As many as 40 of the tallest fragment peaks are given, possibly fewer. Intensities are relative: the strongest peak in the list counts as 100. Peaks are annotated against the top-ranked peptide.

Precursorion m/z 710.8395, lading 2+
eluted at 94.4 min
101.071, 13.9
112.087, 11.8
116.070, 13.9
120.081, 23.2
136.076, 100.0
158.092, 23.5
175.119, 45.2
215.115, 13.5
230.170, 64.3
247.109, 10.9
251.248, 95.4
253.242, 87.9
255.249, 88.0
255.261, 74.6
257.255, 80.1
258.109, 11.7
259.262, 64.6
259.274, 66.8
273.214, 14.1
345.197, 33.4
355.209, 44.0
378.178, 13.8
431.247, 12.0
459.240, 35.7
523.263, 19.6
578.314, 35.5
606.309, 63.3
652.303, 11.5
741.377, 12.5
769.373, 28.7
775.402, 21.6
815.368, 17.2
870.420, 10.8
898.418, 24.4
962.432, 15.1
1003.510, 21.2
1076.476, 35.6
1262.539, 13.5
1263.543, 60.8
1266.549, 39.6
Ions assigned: 175.119 = y1 +R; 523.263 = y4 +QYG; 652.303 = y5 +E; 815.368 = y6 +Y; 962.432 = y7 +F; 1076.476 = y8 +N; 345.197 = b1 +[TMT6plex]-D; 459.240 = b2 +N; 606.309 = b3 +F; 769.373 = b4 +Y; 898.418 = b5 +E; 158.092 = y1-NH3; 215.115 = y2-NH3; 378.178 = y3-NH3; 431.247 = a2; 578.314 = a3; 741.377 = a4; 870.420 = a5; 101.071 = imm Q; 112.087 = imm R-NH3; 120.081 = imm F; 136.076 = imm Y; 230.170 = tag ion
Top candidate: [TMT6plex]-DNFYEQYGR
ID confidence: high
Lower-ranked matches: none
Mods: a TMT 6/10/11-plex tag on the N-terminus
Elemental formula: C61[13C]4H90N15[15N]O20
Theoretical neutral mass: 1419.6622 Da
Precursor error: +1.6 ppm
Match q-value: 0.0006
Neutral mass: 1419.664 Da
Order not shown by the fragments: Q6-G8

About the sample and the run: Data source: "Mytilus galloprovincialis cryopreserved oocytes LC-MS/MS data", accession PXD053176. Biological source: Mytilus galloprovincialis. Digest: trypsin. Run on LTQ Orbitrap Elite.